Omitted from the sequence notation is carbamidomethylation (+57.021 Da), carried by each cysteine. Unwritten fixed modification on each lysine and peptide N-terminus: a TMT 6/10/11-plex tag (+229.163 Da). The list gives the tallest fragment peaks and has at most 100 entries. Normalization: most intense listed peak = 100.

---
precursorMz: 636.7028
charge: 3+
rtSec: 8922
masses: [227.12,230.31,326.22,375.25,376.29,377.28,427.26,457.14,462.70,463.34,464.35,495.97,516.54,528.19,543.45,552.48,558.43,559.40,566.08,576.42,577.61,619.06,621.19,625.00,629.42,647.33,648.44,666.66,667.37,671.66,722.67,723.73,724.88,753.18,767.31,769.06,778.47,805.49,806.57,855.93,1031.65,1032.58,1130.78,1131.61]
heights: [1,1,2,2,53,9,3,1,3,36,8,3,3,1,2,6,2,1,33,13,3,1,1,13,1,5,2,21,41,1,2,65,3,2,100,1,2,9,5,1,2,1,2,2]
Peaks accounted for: 376.29 (y1), 463.34 (y2), 576.42 (y3), 647.33 (y4), 778.47 (y5), 552.48 (y8^2+), 805.49 (b5), 1031.65 (b7), 516.54 (b7^2+), 1130.78 (b8), 566.08 (b8^2+), 666.66 (b10^2+), 723.73 (b11^2+), 767.31 (b12^2+), 558.43 (y3-18), 543.45 (y8-18^2+), 377.28 (y1 isotope), 464.35 (y2 isotope), 559.40 (y3-18 isotope), 577.61 (y3 isotope), 648.44 (y4 isotope), 806.57 (b5 isotope), 1032.58 (b7 isotope)
Possible identities:
1. LYDLAPEVMALSK, probability 99%
Modifications: only the fixed ones
Formula: C82[13C]8H148N16[15N]2O24S
Monoisotopic mass: 1907.0844 Da
Error: +1.2 ppm
Species: Paratrimastix pyriformis
Precursor neutral mass: 1907.087 Da

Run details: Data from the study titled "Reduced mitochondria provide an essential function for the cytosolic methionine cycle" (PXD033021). The sample originates from Paratrimastix pyriformis. The sample was digested using trypsin. The measurements used Orbitrap Fusion as the mass spectrometer and CID for fragmentation. The fragment scans are low resolution (about ±0.5 m/z).